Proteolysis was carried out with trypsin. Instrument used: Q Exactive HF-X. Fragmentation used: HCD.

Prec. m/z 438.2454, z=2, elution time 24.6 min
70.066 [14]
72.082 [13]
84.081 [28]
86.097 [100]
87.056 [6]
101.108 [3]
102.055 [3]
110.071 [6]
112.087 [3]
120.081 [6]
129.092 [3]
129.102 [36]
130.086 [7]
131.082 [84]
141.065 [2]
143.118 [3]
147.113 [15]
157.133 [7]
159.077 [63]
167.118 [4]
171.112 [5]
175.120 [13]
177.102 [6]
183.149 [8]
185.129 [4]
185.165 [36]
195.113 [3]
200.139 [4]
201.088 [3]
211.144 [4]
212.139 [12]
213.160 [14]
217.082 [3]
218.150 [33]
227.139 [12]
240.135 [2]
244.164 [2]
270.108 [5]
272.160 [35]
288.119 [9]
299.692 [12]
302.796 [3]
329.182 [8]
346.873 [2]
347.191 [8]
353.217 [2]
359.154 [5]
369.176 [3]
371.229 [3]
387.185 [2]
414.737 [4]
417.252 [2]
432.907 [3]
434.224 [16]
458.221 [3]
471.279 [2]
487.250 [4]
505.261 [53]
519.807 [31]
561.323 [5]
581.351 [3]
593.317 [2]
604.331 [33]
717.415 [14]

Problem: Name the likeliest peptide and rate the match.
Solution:
1) SALVASEAK (99%)

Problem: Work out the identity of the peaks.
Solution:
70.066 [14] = ?
72.082 [13] = Imm-V
84.081 [28] = Imm-K-NH3
86.097 [100] = Imm-L/I
87.056 [6] = ?
101.108 [3] = Imm-K
102.055 [3] = Imm-E
110.071 [6] = ?
112.087 [3] = ?
120.081 [6] = ?
129.092 [3] = ?
129.102 [36] = y1-H2O
130.086 [7] = y1-NH3
131.082 [84] = a2
141.065 [2] = b2-H2O
143.118 [3] = internal-VA-CO
147.113 [15] = y1
157.133 [7] = internal-AL-CO
159.077 [63] = b2
167.118 [4] = ?
171.112 [5] = internal-VA
175.120 [13] = ?
177.102 [6] = ?
183.149 [8] = ?
185.129 [4] = internal-AL
185.165 [36] = internal-LV-CO
195.113 [3] = ?
200.139 [4] = y2-H2O
201.088 [3] = internal-EA
211.144 [4] = ?
212.139 [12] = ?
213.160 [14] = internal-LV
217.082 [3] = internal-SE
218.150 [33] = y2
227.139 [12] = ?
240.135 [2] = ?
244.164 [2] = a3
270.108 [5] = internal-ASE-H2O
272.160 [35] = b3
288.119 [9] = internal-ASE
299.692 [12] = ?
302.796 [3] = ?
329.182 [8] = y3-H2O
346.873 [2] = ?
347.191 [8] = y3
353.217 [2] = b4-H2O
359.154 [5] = internal-ASEA
369.176 [3] = ?
371.229 [3] = b4
387.185 [2] = internal-VASE
414.737 [4] = ?
417.252 [2] = ?
432.907 [3] = ?
434.224 [16] = y4
458.221 [3] = ?
471.279 [2] = ?
487.250 [4] = y5-H2O
505.261 [53] = y5
519.807 [31] = ?
561.323 [5] = ?
581.351 [3] = ?
593.317 [2] = ?
604.331 [33] = y6
717.415 [14] = y7

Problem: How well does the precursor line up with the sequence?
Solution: Theoretical m/z 438.2453; mass error +0.3 ppm.

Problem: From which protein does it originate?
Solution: GIT ArfGAP 2 (Git2, E9PVA6), residues 435 to 443.